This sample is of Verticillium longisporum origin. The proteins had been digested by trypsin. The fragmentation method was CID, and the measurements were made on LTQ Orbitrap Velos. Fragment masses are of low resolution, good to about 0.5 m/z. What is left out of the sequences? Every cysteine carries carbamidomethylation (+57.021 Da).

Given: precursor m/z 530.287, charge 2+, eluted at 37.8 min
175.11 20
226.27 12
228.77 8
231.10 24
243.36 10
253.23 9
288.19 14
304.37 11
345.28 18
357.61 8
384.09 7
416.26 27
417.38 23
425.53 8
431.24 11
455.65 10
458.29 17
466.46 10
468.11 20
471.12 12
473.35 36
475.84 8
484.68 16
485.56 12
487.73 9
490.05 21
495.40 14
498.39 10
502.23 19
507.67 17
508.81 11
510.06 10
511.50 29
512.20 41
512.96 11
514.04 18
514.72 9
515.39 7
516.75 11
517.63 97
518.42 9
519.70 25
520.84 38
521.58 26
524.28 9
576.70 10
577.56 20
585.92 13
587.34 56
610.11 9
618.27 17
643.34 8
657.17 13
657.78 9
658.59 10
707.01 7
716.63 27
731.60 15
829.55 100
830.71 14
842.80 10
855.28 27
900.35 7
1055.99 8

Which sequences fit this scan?
TELEGLIER
How sure: secure

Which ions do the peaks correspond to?
y1	175.11
y2	304.37
y5	587.34
y6	716.63
y7	829.55
b2	231.10
b4	473.35
b6	643.34
b5-H2O	512.20
p-H2O^2	520.84
y7+i	830.71

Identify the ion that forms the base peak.
Peak at m/z 829.55, assigned y7: the last 7 residues (LEGLIER), charge 1+.

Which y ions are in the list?
y1, y2, y5, y6 and y7.

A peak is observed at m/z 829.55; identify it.
It is y7 at m/z 829.55: the last 7 residues (LEGLIER), charge 1+.

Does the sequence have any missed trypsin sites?
No missed cleavages.